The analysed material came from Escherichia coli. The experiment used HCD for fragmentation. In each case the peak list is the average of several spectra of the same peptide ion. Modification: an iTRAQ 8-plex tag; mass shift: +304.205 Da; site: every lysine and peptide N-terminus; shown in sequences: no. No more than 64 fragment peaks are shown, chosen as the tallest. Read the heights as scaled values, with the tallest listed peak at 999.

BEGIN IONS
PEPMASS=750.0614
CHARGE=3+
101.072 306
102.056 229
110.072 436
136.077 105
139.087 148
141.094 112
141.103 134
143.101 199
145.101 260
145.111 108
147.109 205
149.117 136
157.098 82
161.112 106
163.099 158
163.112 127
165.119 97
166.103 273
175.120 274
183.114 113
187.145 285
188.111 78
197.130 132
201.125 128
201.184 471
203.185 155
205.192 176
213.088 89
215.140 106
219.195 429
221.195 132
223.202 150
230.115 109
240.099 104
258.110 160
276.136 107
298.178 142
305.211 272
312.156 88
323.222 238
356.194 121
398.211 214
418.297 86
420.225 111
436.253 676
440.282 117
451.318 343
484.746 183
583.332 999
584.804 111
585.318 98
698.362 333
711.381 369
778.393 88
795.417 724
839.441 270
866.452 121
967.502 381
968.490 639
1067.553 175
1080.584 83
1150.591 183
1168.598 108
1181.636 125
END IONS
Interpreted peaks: y1 +R = 175.120, y6 = 698.362, y7 +P = 795.417, y7^2+ = 398.211, y8 +A = 866.452, y9 +T = 967.502, y10 +I = 1080.584, y11 +T = 1181.636, b1 +M = 436.253, b2 +F = 583.332, b3 +Q = 711.381, b4 +Q = 839.441, b5 +E = 968.490, b6 +V = 1067.553, b7 +T = 1168.598, y7-NH3 = 778.393, b7-H2O = 1150.591, int VT-H2O = 183.114, int TI-CO = 187.145, int TI-H2O = 197.130, int VT = 201.125, int PN(deam) = 213.088, int TI = 215.140, int QE-CO = 230.115, int QE-H2O = 240.099, int QE = 258.110, int FQ = 276.136, imm Q = 101.072, imm E = 102.056, imm H = 110.072, whole tag = 305.211
Putative peptide: MFQQEVTITAPN(deam)GLHTR
Estimated probability: 0.99
Mods: deamidation on N12; Chemical formula: C91[13C]7H158N27[15N]O30S; Intensity explained: 60%; Bond coverage: 12 of 16; From protein: Phosphocarrier protein HPr (ptsH, P0AA04); Residues: 1-17; Taxon: Escherichia coli; Order not fixed by the main ion series: N12-T16